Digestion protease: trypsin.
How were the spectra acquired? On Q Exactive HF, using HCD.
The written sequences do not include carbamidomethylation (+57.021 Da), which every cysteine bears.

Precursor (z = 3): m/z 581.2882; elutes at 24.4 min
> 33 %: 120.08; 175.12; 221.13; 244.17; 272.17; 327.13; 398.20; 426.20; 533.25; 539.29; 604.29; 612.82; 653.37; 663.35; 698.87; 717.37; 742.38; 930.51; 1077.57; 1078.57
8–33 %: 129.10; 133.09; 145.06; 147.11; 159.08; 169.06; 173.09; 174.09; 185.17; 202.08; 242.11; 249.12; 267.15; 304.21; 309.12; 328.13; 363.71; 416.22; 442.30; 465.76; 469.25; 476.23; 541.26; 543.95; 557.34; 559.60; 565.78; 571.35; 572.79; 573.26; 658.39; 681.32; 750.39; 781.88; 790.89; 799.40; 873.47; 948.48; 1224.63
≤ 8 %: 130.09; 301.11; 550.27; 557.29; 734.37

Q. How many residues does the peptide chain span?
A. Peptide length = 17 residues.

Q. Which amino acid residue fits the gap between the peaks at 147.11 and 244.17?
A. The interval measures 97.06 and matches proline (P), residue mass 97.05.

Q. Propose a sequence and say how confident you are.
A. GSNSATFFGSQTANKPK (confident)

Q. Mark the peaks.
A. y1 (147.11) | y2 (244.17) | y5 (557.34) | y6 (658.39) | y8 (873.47) | y9 (930.51) | y9^2 (465.76) | y10 (1077.57) | y10^2 (539.29) | y11 (1224.63) | y11^2 (612.82) | y12^2 (663.35) | y13^2 (698.87) | y14^2 (742.38) | y15^2 (799.40) | b2 (145.06) | y1-H2O (129.10) | y1-NH3 (130.09) | y15-NH3^2 (790.89) | b4-H2O (328.13) | int(SA) (159.08) | int(AT) (173.09) | int(SN-CO) (174.09) | int(SN) (202.08) | int(TF-CO) (221.13) | int(TF) (249.12) | F immonium (120.08) | y10 13C (1078.57)
Likely interfering peptide: EGTGVIAGGPM[+15.9949]R [z=2] - y1 (175.12) | y4 (476.23) | y5 (533.25) | b6 (557.29) | y6 (604.29) | y7 (717.37)